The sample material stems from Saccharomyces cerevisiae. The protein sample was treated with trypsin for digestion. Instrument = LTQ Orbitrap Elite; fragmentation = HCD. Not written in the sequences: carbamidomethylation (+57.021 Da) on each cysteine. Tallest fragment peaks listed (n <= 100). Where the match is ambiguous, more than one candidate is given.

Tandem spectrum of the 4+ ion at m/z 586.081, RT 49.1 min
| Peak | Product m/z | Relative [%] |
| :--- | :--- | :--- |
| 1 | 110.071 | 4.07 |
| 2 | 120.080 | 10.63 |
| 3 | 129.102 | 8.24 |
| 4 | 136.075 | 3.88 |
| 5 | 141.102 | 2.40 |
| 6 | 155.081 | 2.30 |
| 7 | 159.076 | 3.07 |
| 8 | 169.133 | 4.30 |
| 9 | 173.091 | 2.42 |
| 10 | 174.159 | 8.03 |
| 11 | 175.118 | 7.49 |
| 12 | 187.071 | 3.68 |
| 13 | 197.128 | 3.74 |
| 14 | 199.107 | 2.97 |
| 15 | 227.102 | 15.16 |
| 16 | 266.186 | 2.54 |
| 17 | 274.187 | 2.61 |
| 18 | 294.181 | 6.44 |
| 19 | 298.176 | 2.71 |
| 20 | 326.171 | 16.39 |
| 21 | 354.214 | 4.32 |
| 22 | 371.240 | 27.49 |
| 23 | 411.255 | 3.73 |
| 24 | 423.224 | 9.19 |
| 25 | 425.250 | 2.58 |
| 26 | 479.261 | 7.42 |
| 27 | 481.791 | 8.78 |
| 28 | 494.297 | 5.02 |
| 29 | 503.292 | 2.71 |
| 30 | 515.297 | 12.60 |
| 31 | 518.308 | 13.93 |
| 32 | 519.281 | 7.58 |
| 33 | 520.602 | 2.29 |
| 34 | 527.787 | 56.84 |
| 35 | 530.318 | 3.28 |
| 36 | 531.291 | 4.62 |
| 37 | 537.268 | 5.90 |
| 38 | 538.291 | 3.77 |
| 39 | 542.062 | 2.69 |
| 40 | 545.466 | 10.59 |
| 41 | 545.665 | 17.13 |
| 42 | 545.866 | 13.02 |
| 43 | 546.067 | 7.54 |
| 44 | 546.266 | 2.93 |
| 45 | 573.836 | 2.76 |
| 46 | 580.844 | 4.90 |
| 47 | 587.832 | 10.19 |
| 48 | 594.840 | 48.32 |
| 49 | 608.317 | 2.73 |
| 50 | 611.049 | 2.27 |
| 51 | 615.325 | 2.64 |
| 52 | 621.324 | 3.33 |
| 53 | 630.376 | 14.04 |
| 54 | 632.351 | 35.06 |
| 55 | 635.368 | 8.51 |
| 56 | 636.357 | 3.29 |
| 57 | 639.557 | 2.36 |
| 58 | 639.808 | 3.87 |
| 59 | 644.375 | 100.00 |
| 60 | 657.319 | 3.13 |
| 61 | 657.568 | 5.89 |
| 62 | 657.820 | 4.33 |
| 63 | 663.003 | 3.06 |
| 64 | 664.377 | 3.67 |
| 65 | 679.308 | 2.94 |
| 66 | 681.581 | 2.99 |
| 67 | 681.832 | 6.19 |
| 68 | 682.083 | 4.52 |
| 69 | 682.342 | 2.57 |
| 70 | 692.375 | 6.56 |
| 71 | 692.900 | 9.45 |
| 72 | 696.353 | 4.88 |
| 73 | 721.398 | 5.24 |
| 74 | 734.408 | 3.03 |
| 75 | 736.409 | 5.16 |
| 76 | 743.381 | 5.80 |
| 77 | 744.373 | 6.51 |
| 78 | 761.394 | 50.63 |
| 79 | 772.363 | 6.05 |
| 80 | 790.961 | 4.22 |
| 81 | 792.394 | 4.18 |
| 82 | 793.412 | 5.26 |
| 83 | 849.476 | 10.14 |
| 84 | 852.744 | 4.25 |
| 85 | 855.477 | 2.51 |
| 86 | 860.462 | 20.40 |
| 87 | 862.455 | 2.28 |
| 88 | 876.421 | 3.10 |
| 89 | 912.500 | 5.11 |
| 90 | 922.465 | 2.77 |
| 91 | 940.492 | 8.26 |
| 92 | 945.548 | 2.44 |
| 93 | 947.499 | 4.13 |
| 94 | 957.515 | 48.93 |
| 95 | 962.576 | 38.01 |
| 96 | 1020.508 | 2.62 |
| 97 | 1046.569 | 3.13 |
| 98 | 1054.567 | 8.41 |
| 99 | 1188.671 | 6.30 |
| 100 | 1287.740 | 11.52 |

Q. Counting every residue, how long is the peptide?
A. Its length is 20 residues.

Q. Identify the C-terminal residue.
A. Arginine (R).

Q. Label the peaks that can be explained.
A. 175.118 = y1; 274.187 = y2; 371.240 = y3; 518.308 = y4; 632.351 = y5; 761.394 = y6; 860.462 = y7; 957.515 = y8; 479.261 = y8++; 1054.567 = y9; 527.787 = y9++; 736.409 = b6; 425.250 = b7++; 962.576 = b8; 481.791 = b8++; 530.318 = b9++; 1188.671 = b10; 594.840 = b10++; 1287.740 = b11; 644.375 = b11++; 692.900 = b12++; 790.961 = b14++; 855.477 = b15++; 912.500 = b16++; 354.214 = y3-NH3; 615.325 = y5-NH3; 743.381 = y6-H2O; 744.373 = y6-NH3; 940.492 = y8-NH3; 945.548 = b8-NH3; 635.368 = b11-H2O++; 169.133 = internal-VP-CO; 197.128 = internal-VP; 199.107 = internal-PE-CO; 227.102 = internal-PE; 294.181 = internal-VPP; 326.171 = internal-PEV; 423.224 = internal-PEVP; 537.268 = internal-PPVEN; 110.071 = H immonium; 120.080 = F immonium

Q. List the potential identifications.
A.
* IKTQQHILPEVPPVENFPVR (0.99)

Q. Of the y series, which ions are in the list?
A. y1, y2, y3, y4, y5, y6, y7, y8 and y9.

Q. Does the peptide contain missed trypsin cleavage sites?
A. 1 altogether: after K2.